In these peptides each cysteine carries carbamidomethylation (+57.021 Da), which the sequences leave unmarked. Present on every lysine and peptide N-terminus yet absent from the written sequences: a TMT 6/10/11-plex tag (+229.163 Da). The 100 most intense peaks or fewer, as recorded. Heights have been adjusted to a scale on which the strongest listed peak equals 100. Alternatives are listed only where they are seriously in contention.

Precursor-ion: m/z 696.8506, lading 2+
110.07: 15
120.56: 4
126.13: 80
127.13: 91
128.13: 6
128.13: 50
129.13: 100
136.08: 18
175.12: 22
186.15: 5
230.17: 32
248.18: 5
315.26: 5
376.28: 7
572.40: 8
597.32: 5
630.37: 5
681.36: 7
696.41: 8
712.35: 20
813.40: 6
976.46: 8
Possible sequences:
* GFYDTYLER (99%)
Chemical formula: C62[13C]4H94N13[15N]O19
Backbone bonds with an ion: 5 of 8
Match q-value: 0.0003
Taxon: Danio rerio
Neutral mass: 1391.687 Da
Peak labels: 129.13 reporter ion | 127.13 reporter ion | 126.13 reporter ion | 128.13 reporter ion | 230.17 whole tag | 175.12 y1 | 712.35 b4 | 136.08 imm. Y | 976.46 b6 | 681.36 y5 | 813.40 b5 | 128.13 reporter ion | 597.32 b3

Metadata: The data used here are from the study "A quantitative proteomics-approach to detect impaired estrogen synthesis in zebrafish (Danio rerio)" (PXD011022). organism=Danio rerio. Conditions of this sample: material: testis; time: 21 days exposure. Digest: trypsin. These spectra were measured on Q Exactive.